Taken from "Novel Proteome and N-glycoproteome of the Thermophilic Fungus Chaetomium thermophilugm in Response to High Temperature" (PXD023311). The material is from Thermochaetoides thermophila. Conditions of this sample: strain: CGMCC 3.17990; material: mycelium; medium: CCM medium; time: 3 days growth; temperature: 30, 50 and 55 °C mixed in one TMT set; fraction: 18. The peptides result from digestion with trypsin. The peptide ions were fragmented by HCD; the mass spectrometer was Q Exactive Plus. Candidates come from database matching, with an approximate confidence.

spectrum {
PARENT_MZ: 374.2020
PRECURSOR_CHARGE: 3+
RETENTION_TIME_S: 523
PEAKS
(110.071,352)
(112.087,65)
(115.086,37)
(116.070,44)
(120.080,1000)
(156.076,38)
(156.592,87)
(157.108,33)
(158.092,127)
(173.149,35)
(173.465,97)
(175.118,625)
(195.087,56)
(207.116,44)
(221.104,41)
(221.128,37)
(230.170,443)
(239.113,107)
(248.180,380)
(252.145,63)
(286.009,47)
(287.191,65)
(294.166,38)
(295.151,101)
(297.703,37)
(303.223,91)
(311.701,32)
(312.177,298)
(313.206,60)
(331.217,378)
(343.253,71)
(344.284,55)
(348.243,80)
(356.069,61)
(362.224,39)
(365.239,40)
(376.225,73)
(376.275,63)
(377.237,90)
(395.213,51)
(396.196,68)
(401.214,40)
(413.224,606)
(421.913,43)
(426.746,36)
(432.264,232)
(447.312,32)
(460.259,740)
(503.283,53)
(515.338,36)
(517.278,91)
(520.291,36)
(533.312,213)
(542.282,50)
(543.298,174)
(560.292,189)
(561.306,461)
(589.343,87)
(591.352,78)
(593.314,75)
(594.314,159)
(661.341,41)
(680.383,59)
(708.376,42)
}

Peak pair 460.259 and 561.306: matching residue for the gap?
Difference 101.047, in line with threonine (T) (residue mass 101.048).

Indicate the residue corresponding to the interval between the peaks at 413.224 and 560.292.
Observed difference: 147.068. Matching residue: phenylalanine (F). Residue mass: 147.068.

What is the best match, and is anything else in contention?
(tmt)-TETFTHR, 99%

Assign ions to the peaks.
immonium H: 110.071
immonium R-NH3: 112.087
immonium F: 120.080
y2++: 156.592
y1-H2O+: 157.108
y1-NH3+: 158.092
y1+: 175.118
y3++: 207.116
int TH-H2O: 221.104
whole tag: 230.170
int TH: 239.113
y2-H2O+: 294.166
y2-NH3+: 295.151
a1+: 303.223
y2+: 312.177
b1+: 331.217
y3-H2O+: 395.213
y3-NH3+: 396.196
y3+: 413.224
a2+: 432.264
b2+: 460.259
a3+: 533.312
y4-H2O+: 542.282
b3-H2O+: 543.298
y4+: 560.292
b3+: 561.306
y5+: 661.341
a4+: 680.383
b4+: 708.376

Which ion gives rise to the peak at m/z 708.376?
m/z 708.376 is labelled b4+, which refers to the first 4 residues (TETF), charge 1+.

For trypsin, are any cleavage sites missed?
None.

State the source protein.
Zinc-finger domain-containing protein (CTHT_0014920, G0S1V1, Chaetomium thermophilum), residues 649 to 655.

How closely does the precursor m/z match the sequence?
Theoretical m/z = 374.2031, thus error = -3.0 ppm.